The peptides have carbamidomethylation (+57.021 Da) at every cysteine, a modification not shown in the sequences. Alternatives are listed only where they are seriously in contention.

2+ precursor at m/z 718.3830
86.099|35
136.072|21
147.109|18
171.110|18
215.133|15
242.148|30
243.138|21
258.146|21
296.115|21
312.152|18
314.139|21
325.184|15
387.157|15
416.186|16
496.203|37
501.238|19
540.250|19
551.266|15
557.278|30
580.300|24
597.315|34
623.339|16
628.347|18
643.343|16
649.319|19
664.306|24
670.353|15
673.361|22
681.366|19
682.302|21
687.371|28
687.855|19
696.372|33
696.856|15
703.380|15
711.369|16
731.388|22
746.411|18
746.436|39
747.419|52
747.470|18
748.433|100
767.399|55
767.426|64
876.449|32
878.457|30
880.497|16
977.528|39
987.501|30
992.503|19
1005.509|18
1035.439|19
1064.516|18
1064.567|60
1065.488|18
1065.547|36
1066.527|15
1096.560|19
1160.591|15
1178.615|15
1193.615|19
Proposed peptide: IEPSELPLPGGGNR (highly likely)
Modified residues: none | Formula: C62H102N18O21 | Theoretical neutral mass: 1434.7467 Da | Error: +3.3 ppm | Share of listed intensity explained: 19% | Bonds covered: 6 of 13 | Source protein: Rho guanine nucleotide exchange factor 16 (ARHGEF16, Q5VV41) | Residues: 562-575 | Organism: Homo sapiens | Neutral mass: 1434.751 Da
Peak labels: 557.278 is y_6 | 670.353 is y_7 | 767.426 is y_8 | 880.497 is y_9 | 1096.560 is y_11 | 1193.615 is y_12 | 597.315 is y_12 2+ | 243.138 is b_2 | 540.250 is y_6-NH3 | 992.503 is y_10-NH3 | 86.099 is immonium L/I

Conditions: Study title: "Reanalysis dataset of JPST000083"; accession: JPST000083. Source organism: Homo sapiens. Deep proteome profiling of a human induced pluripotent stem cell line by single-shot LC-MS/MS on a two-meter monolithic silica C18 capillary column without prefractionation. there are no experimental groups. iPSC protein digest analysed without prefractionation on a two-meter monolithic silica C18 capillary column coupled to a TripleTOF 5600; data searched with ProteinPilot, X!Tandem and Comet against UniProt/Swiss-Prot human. Experimental condition: strain: 414C2 induced pluripotent stem cell line; material: cells. The proteins had been digested by trypsin. What were the spectra measured on? TripleTOF 5600.